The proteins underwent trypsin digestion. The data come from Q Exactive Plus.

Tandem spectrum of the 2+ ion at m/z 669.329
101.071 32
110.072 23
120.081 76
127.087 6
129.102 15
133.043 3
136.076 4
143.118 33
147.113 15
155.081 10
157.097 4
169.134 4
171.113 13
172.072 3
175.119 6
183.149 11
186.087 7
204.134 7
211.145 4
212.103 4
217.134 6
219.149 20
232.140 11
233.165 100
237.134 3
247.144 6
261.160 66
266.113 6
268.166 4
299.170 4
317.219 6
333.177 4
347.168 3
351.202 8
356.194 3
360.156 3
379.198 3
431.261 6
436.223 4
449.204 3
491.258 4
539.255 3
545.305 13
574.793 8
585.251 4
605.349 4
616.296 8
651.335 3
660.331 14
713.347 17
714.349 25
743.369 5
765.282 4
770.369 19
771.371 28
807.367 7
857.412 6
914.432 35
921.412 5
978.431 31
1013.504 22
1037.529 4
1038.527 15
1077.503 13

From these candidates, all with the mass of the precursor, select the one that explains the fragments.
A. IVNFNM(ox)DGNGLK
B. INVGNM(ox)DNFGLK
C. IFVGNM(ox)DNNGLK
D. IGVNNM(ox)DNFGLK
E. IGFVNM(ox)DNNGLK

Candidate C, IFVGNM(ox)DNNGLK. b and y ions with a match: 3 for A, 2 for B, 11 for C, 3 for D and 8 for E.

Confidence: 99%
Explained peaks: 233.17: a2; 120.08: F immonium; 261.16: b2; 914.43: y9-CH4SO; 143.12: int GL-CO; 978.43: y9; 1013.50: y10-CH4SO; 219.15: int FV-CO; 129.10: y1-H2O; 147.11: y1; 660.33: y6; 1077.50: y10; 171.11: int GL; 545.31: y5; 807.37: y7; 317.22: y3; 431.26: y4; 857.41: y8-CH4SO; 247.14: int FV; 743.37: y7-CH4SO; 921.41: y8; 157.10: int VG; 539.26: y10^2; 172.07: int GN